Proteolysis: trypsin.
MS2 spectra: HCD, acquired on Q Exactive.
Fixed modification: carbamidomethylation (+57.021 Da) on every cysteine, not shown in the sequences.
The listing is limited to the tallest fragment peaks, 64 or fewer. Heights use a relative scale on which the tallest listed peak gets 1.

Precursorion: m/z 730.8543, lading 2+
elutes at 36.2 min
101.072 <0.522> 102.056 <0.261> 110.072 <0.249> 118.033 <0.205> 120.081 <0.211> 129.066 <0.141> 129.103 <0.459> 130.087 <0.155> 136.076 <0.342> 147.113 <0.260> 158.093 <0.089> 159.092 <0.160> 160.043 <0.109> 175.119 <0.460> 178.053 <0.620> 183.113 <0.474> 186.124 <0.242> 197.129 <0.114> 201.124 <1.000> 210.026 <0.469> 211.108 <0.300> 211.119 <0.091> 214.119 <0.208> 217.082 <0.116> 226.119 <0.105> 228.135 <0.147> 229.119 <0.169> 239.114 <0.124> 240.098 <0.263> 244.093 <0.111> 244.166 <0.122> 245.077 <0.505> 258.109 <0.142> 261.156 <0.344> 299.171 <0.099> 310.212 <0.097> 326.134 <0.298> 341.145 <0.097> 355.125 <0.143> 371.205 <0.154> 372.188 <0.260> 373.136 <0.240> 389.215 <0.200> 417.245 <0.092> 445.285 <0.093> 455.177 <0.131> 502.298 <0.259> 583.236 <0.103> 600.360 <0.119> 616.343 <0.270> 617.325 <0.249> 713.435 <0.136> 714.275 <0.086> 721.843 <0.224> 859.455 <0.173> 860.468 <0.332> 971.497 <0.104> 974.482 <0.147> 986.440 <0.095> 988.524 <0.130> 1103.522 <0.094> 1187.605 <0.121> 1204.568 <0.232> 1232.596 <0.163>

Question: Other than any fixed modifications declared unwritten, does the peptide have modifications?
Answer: No modifications to list.

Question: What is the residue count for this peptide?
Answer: 12 amino acid residues.

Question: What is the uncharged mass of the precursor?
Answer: Subtract 1.00728 from the m/z and multiply the result by 2: 1459.694 Da.

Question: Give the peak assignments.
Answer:
- 101.072: imm. Q
- 102.056: a1+
- 129.103: y1-H2O+
- 130.087: y1-NH3+
- 147.113: y1+
- 201.124: a2+
- 211.108: b2-H2O+
- 229.119: b2+
- 261.156: y2+
- 326.134: b3-H2O+
- 355.125: internal-DEQ-H2O
- 371.205: y3-H2O+
- 372.188: y3-NH3+
- 373.136: internal-DEQ
- 389.215: y3+
- 455.177: b4-H2O+
- 502.298: y4+
- 583.236: b5-H2O+
- 616.343: y5+
- 714.275: b6-H2O+
- 860.468: y7+
- 971.497: y8-NH3+
- 988.524: y8+
- 1232.596: y10+

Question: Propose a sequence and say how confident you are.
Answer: EVDEQMLNLQNK (firm, 99%)
Likely co-fragmented peptide: QQTEDEIAELER [z=2] - y1+ 175.119, y3+ 417.245, y5+ 617.325, y7+ 859.455, y8+ 974.482, y9+ 1103.522, y10+ 1204.568